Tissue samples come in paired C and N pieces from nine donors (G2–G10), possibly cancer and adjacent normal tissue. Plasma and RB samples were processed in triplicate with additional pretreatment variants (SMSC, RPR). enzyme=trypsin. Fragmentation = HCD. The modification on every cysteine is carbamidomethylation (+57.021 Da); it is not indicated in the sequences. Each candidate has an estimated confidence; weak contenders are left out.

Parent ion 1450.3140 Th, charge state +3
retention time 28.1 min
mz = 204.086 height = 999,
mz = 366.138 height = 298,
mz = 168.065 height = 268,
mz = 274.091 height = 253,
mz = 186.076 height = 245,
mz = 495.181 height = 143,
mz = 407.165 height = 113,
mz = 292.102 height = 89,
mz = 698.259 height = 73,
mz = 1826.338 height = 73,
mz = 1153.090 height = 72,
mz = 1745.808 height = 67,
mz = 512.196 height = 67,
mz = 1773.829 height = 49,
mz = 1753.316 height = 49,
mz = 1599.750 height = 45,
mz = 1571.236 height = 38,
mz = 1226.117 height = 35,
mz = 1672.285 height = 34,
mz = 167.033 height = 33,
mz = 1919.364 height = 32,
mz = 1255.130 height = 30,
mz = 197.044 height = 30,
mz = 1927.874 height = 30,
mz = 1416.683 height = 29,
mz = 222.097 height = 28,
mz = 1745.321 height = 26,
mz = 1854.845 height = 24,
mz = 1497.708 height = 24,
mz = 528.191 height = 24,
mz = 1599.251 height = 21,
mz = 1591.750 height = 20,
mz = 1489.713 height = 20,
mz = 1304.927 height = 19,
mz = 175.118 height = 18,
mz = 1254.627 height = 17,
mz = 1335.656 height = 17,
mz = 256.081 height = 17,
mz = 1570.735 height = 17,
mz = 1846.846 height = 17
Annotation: no ion series assigned
Peptide: unassigned
Measured neutral mass: 4347.920 Da